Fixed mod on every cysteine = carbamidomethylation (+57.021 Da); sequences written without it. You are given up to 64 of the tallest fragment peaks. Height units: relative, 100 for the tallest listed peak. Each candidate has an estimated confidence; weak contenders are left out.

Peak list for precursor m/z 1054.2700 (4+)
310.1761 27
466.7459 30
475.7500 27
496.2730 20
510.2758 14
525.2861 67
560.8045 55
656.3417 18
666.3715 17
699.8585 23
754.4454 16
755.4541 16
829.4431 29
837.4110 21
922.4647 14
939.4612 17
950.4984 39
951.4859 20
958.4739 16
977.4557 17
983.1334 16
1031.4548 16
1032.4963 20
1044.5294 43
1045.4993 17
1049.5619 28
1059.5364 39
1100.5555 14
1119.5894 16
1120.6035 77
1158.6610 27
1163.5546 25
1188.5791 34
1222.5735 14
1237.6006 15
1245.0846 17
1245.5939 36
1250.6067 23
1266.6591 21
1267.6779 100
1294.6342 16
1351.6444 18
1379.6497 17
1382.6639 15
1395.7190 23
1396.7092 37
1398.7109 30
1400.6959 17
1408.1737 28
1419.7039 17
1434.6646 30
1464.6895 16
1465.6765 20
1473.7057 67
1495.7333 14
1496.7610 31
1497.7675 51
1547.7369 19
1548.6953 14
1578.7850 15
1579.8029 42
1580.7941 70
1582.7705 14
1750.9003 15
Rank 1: RYSDLTTLVAFPSSSVYPTKDEENNPLETEYGLSVYK as its M+1 isotope (prob. 90%)
Bonds covered: 16 of 36; From protein: DNA replication licensing factor MCM3 (MCM3, P25205); Neutral mass: 4213.051 Da (M+1 peak); Residues whose order the peaks leave open: R1-T7, P12-S15, P18-N25, P26-L27, G32-L33, S34-V35, Y36-K37
Annotated peaks:
* 310.1761 = y2
* 466.7459 = b8-H2O(2+)
* 475.7500 = b8(2+)
* 496.2730 = y4
* 525.2861 = b9(2+)
* 560.8045 = b10(2+)
* 666.3715 = y6
* 699.8585 = y12(2+)
* 829.4431 = y7
* 837.4110 = b7
* 950.4984 = b8
* 958.4739 = y8
* 1049.5619 = b9
* 1059.5364 = y9
* 1120.6035 = b10
* 1163.5546 = y20(2+)
* 1188.5791 = y10
* 1245.0846 = y21(2+)
* 1245.5939 = y21(2+) isotope
* 1267.6779 = b11
* 1294.6342 = y22(2+)
* 1398.7109 = y12
* 1408.1737 = b25(2+)
* 1464.6895 = y26-H2O(2+)
* 1473.7057 = y26(2+)
* 1495.7333 = y13-NH3
* 1582.7705 = y28(2+)

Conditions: The sample comes from Homo sapiens. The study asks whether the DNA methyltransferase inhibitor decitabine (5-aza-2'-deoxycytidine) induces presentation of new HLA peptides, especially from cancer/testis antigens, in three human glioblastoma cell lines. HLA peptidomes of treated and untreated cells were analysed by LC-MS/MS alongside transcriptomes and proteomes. Experimental condition: material: glioblastoma cell line cells. Fragmentation mode: HCD.